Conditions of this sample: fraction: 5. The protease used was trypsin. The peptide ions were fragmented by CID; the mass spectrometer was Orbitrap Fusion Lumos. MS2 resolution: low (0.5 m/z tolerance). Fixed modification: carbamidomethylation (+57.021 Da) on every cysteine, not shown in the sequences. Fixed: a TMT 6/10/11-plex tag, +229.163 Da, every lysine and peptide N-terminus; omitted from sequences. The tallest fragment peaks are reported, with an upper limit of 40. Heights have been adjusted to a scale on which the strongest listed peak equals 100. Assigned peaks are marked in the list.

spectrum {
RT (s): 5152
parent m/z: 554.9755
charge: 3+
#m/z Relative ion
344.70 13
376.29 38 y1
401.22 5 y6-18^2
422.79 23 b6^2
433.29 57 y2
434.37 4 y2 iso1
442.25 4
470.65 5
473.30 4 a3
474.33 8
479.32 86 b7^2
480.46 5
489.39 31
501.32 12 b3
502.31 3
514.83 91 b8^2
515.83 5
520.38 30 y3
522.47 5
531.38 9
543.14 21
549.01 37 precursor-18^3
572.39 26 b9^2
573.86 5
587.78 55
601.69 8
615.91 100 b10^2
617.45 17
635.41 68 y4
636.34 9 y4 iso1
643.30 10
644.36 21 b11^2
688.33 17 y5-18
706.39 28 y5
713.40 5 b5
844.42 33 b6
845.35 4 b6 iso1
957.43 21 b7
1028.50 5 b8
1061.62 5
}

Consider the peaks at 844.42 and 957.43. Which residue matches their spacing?
Difference 113.01, in line with leucine or isoleucine (L/I) (residue mass 113.08).

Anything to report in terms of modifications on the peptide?
No, none.

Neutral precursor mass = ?
1661.905 Da, the result of (m/z minus 1.00728) times 3.

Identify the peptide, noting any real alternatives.
GTIPDMIADSGK (prob. 0.99)

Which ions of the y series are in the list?
y1, y2, y3, y4 and y5.

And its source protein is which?
NEDD8-activating enzyme E1 regulatory subunit (NAE1, Q13564), residues 327 to 338.